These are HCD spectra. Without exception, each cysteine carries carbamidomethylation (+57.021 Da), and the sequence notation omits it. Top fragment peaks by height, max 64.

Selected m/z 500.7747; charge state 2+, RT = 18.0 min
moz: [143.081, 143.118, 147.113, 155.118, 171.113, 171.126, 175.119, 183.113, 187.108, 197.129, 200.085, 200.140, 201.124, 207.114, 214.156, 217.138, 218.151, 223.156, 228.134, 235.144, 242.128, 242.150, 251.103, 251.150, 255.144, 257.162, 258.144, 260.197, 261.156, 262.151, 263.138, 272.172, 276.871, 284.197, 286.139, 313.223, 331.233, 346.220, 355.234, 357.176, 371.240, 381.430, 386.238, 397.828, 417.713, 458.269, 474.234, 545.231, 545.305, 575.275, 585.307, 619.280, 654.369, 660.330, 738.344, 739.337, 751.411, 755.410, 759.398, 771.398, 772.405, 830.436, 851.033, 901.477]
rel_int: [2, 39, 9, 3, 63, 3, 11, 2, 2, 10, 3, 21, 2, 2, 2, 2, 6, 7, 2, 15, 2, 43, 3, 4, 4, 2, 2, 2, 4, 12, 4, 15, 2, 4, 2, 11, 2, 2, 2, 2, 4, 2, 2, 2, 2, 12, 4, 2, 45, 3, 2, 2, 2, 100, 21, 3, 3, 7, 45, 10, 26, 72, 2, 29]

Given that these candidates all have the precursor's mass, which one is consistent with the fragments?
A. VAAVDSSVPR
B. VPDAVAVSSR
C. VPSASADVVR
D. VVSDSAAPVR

A - VAAVDSSVPR.

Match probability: 99%
Peak labels: y6 660.33; y8 830.44; b2 171.11; y7 759.40; y5 545.31; b3 242.15; a2 143.12; y9 901.48; y2 272.17; y4 458.27; y1 175.12; internal VP 197.13; y3 371.24; y2-NH3 255.14; internal AVD 286.14; internal AAVD 357.18; a3 214.16; internal AA 143.08; internal SV 187.11